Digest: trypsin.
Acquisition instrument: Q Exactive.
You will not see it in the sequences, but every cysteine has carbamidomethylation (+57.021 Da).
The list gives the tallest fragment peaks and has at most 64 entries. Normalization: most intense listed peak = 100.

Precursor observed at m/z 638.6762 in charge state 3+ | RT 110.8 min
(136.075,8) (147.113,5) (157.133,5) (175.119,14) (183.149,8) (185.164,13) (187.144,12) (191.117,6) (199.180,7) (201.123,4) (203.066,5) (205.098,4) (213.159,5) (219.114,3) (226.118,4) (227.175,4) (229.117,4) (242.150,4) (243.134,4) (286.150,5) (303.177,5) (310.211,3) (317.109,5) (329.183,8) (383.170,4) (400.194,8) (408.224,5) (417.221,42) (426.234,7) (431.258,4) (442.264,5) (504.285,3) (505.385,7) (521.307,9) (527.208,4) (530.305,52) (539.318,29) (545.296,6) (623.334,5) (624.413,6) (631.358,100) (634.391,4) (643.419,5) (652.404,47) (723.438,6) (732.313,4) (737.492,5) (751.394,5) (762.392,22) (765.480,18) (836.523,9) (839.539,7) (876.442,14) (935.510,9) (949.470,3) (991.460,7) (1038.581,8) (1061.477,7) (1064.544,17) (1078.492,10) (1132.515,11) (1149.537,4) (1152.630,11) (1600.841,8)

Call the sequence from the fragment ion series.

Precursor m/z 638.6762, charge 3+, neutral mass 1913.007 Da.

y series read C-terminus first; origin at water plus a proton (19.018):
y1 175.119: +156.101 = R
y2 303.177: +128.058 = Q
y3 417.221: +114.044 = N
y4 530.305: +113.084 = L/I
y5 631.358: +101.053 = T
y6 762.392: +131.034 = M
y7 876.442: +114.050 = N
y8 991.460: +115.018 = D
y9 1078.492: +87.032 = S
y10 1149.537: +71.045 = A
Delta (MH+ - last y): 764.48 = residues left unassigned

b ions in order from the N-terminus, measured from a proton (1.007):
b ion 539.318: +538.311 = residues left unassigned
b ion 652.404: +113.086 = L/I
b ion 765.480: +113.076 = L/I
b ion 836.523: +71.043 = A
b ion 1038.581: +202.058 = a gap (could be A + M, or D + S, in either order)
b ion 1152.630: +114.049 = N

What the steps support is {538.311}LLASDNMTLNQR; they leave the rest open. L = Leu or Ile.

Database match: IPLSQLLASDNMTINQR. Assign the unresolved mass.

Gap 538.311 -> IPLSQ (538.311)
Calculated mass 1913.004 Da; observed 1913.007 Da.

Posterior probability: 0.98
Interpreted peaks: 175.119: y1; 303.177: y2; 417.221: y3; 530.305: y4; 631.358: y5; 762.392: y6; 876.442: y7; 991.460: y8; 1078.492: y9; 1149.537: y10; 539.318: b5; 652.404: b6; 765.480: b7; 836.523: b8; 1038.581: b10; 1152.630: b11; 286.150: y2-NH3; 400.194: y3-NH3; 1061.477: y9-NH3; 1132.515: y10-NH3; 521.307: b5-H2O; 634.391: b6-H2O; 183.149: a2; 737.492: a7; 199.180: int(LL-CO); 201.123: int(LS); 203.066: int(SD); 227.175: int(LL); 242.150: int(QL); 317.109: int(SDN); 329.183: int(LSQ); 426.234: int(PLSQ); 442.264: int(LSQL)
Looks chimeric with: NELHNLLDKPQLQGIPVLVLGNK (4+, m/z 638.87): 147.113: y1; 431.258: y4; 839.539: y8; 949.470: b8; 1600.841: b14